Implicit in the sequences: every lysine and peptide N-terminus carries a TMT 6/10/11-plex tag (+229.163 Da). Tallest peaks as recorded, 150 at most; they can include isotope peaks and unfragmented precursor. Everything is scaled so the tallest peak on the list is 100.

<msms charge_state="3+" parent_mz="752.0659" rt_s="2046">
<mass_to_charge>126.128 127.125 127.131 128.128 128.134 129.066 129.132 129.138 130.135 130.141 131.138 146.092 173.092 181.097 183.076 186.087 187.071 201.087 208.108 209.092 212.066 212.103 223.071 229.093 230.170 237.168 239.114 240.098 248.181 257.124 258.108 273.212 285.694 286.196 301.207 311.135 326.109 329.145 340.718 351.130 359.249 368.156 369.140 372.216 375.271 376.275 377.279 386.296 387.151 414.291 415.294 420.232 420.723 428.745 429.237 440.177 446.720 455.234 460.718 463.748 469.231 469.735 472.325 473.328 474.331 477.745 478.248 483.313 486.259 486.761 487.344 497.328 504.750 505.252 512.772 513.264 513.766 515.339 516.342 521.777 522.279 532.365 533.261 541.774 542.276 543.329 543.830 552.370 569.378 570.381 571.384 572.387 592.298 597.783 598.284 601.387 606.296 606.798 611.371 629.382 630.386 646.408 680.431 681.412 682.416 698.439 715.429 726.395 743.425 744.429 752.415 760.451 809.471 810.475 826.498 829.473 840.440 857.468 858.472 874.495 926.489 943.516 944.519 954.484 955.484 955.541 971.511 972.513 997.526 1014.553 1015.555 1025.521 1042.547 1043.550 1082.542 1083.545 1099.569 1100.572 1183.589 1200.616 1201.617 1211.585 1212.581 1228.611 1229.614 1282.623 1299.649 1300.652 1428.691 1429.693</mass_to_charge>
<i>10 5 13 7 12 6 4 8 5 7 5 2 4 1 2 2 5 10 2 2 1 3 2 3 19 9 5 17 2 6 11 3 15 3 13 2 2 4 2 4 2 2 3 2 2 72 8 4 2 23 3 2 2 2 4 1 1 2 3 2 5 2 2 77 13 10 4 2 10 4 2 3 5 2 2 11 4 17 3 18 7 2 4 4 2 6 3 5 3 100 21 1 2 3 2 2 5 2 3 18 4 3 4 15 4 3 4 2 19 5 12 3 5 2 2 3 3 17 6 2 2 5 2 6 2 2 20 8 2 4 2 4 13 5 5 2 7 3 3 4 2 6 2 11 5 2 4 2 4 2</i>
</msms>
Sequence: ALTNNNNAGEAEQQPPK
Confidence in the match: 0.99
Modified residues: only the fixed ones | Theoretical neutral mass: 2253.1755 Da | Share of listed intensity explained: 80% | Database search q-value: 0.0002 | Protein match: Regulator of chromosome condensation (Rcc1, P25171) | Measured neutral mass: 2253.176 Da
Peak identities: reporter at 126.13, reporter at 127.13, reporter at 127.13, reporter at 128.13, reporter at 128.13, int. AG at 129.07, reporter at 129.13, reporter at 129.14, reporter at 130.14, reporter at 130.14, reporter at 131.14, int. EA-CO at 173.09, int. EA-H2O at 183.08, int. NA at 186.09, int. GE at 187.07, int. EA at 201.09, int. NN at 229.09, cleaved tag at 230.17, y2^2+ at 237.17, int. EQ-H2O at 240.10, int. QQ at 257.12, int. EQ at 258.11, a1 at 273.21, y3^2+ at 285.69, y3^2+ iso1 at 286.20, b1 at 301.21, int. AEQ-H2O at 311.14, int. AEQ at 329.15, y1-NH3 at 359.25, y1 at 376.28, y1 iso1 at 377.28, a2 at 386.30, int. GEAE at 387.15, b2 at 414.29, b2 iso1 at 415.29, y2 at 473.33, y2 iso1 at 474.33, a3 at 487.34, b3-H2O at 497.33, b3 at 515.34, b3 iso1 at 516.34, y3-H2O at 552.37, y3 at 570.38, y3 iso1 at 571.38, y3 iso2 at 572.39, a4 at 601.39, b4-H2O at 611.37, b4 at 629.38, b4 iso1 at 630.39, y4-H2O at 680.43, y4-NH3 at 681.41, y4-NH3 iso1 at 682.42, y4 at 698.44, a5 at 715.43, b5-NH3 at 726.40, b5 at 743.43, b5 iso1 at 744.43, y5-NH3 at 809.47, y5-NH3 iso1 at 810.48, y5 at 826.50, a6 at 829.47, b6-NH3 at 840.44, b6 at 857.47, b6 iso1 at 858.47, a7 at 943.52, a7 iso1 at 944.52, b7-NH3 at 954.48, b7-NH3 iso1 at 955.48, y6 at 955.54, b7 at 971.51, b7 iso1 at 972.51, a8 at 1014.55, a8 iso1 at 1015.56, b8-NH3 at 1025.52, b8 at 1042.55, b8 iso1 at 1043.55, b9-NH3 at 1082.54, b9-NH3 iso1 at 1083.55, b9 at 1099.57, b9 iso1 at 1100.57, a10 at 1200.62, a10 iso1 at 1201.62, b10-NH3 at 1211.59, b10-NH3 iso1 at 1212.58, b10 at 1228.61, b10 iso1 at 1229.61, b11-NH3 at 1282.62, b11 at 1299.65, b11 iso1 at 1300.65, b12 at 1428.69, b12 iso1 at 1429.69

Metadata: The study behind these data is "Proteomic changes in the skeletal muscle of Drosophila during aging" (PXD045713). Organism: Drosophila melanogaster. Sample conditions: run type: fraction series; strain: w1118; material: thorax (skeletal muscle), male; mixed conditions: age 1 week and 8 weeks; fraction: 12. Digested with trypsin. Instrument = Orbitrap Fusion; fragmentation = HCD.